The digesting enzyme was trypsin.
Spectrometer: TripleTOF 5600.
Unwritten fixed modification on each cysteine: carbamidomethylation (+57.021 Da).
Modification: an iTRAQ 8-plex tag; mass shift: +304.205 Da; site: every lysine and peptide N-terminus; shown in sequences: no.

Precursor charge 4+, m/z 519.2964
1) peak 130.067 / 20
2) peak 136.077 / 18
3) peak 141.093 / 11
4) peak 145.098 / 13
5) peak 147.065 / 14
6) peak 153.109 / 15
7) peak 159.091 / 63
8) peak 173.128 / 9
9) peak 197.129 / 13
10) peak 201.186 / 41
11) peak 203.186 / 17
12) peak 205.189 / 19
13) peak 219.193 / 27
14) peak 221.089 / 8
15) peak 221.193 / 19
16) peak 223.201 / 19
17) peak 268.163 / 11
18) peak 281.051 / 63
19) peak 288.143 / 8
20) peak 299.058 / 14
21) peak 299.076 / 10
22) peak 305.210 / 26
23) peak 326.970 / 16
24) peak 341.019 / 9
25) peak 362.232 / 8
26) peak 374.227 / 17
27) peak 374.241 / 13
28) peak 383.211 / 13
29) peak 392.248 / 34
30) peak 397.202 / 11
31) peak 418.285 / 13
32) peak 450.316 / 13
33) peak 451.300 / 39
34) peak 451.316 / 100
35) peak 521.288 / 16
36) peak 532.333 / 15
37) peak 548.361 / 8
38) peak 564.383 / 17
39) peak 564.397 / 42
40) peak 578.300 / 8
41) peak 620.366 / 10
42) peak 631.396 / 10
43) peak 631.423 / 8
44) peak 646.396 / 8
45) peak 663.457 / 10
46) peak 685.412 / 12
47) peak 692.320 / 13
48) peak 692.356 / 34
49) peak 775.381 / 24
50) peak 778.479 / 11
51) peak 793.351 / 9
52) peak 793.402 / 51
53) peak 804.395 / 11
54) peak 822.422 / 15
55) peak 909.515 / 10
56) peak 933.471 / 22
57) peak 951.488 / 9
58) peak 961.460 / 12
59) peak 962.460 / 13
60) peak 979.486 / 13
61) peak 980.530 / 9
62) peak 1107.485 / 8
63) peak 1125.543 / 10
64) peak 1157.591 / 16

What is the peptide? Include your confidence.
SEGNTWLTAFVLK (near certain)

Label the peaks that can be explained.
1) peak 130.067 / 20 unknown
2) peak 136.077 / 18 unknown
3) peak 141.093 / 11 unknown
4) peak 145.098 / 13 unknown
5) peak 147.065 / 14 unknown
6) peak 153.109 / 15 unknown
7) peak 159.091 / 63 immonium W
8) peak 173.128 / 9 unknown
9) peak 197.129 / 13 unknown
10) peak 201.186 / 41 unknown
11) peak 203.186 / 17 unknown
12) peak 205.189 / 19 unknown
13) peak 219.193 / 27 unknown
14) peak 221.089 / 8 unknown
15) peak 221.193 / 19 unknown
16) peak 223.201 / 19 unknown
17) peak 268.163 / 11 unknown
18) peak 281.051 / 63 unknown
19) peak 288.143 / 8 unknown
20) peak 299.058 / 14 unknown
21) peak 299.076 / 10 unknown
22) peak 305.210 / 26 unknown
23) peak 326.970 / 16 unknown
24) peak 341.019 / 9 unknown
25) peak 362.232 / 8 unknown
26) peak 374.227 / 17 unknown
27) peak 374.241 / 13 unknown
28) peak 383.211 / 13 unknown
29) peak 392.248 / 34 b(1)
30) peak 397.202 / 11 unknown
31) peak 418.285 / 13 unknown
32) peak 450.316 / 13 unknown
33) peak 451.300 / 39 unknown
34) peak 451.316 / 100 y(1)
35) peak 521.288 / 16 b(2)
36) peak 532.333 / 15 unknown
37) peak 548.361 / 8 y(7)++
38) peak 564.383 / 17 unknown
39) peak 564.397 / 42 y(2)
40) peak 578.300 / 8 b(3)
41) peak 620.366 / 10 unknown
42) peak 631.396 / 10 unknown
43) peak 631.423 / 8 unknown
44) peak 646.396 / 8 unknown
45) peak 663.457 / 10 unknown
46) peak 685.412 / 12 unknown
47) peak 692.320 / 13 unknown
48) peak 692.356 / 34 b(4)
49) peak 775.381 / 24 b(5)-H2O
50) peak 778.479 / 11 unknown
51) peak 793.351 / 9 unknown
52) peak 793.402 / 51 b(5)
53) peak 804.395 / 11 unknown
54) peak 822.422 / 15 unknown
55) peak 909.515 / 10 unknown
56) peak 933.471 / 22 unknown
57) peak 951.488 / 9 a(6)
58) peak 961.460 / 12 b(6)-H2O
59) peak 962.460 / 13 b(6)-NH3
60) peak 979.486 / 13 b(6)
61) peak 980.530 / 9 unknown
62) peak 1107.485 / 8 unknown
63) peak 1125.543 / 10 unknown
64) peak 1157.591 / 16 unknown

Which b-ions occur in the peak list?
b1, b2, b3, b4, b5 and b6.

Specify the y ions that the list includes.
y1, y2 and y7.